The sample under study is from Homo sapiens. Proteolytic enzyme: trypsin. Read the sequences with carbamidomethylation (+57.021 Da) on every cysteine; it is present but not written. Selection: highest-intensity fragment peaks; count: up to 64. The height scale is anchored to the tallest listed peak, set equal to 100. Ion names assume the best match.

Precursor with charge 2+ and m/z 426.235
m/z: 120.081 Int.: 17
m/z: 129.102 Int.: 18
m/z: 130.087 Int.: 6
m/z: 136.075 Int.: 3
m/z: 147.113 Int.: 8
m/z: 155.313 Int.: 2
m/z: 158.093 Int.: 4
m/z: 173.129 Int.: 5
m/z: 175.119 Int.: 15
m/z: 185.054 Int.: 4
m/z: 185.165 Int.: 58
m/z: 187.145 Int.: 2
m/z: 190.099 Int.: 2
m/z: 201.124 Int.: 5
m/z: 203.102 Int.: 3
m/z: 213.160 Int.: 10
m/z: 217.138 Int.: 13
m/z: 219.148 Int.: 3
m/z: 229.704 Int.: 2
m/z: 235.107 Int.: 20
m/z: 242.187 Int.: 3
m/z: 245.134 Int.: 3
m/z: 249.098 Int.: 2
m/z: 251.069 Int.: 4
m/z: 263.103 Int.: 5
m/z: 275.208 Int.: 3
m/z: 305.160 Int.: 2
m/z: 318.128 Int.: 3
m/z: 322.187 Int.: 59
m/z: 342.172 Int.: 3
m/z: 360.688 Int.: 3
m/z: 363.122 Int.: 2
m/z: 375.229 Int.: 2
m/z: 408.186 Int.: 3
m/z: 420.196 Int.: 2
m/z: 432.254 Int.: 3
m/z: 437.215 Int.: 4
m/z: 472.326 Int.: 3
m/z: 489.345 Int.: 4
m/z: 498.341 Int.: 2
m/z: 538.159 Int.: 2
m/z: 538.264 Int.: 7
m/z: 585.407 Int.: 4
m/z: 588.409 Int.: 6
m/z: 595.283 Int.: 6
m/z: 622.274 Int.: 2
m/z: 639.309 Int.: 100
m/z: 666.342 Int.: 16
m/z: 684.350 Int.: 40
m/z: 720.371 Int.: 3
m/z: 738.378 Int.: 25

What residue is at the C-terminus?
Arginine, symbol R.

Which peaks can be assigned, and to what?
639.309 = y5, 322.187 = y2, 185.165 = a2, 738.378 = y6, 235.107 = internal DF-CO, 120.081 = F immonium, 175.119 = y1, 213.160 = b2, 538.264 = y4, 263.103 = internal DF, 201.124 = internal VT, 173.129 = internal VT-CO, 158.093 = y1-NH3, 437.215 = y3, 203.102 = internal TT, 318.128 = internal TTD, 360.688 = y6-H2O(2+), 720.371 = y6-H2O, 305.160 = y2-NH3

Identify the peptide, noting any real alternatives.
IVTTDFR
Confidence: very strong, 99%

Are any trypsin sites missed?
No missed sites.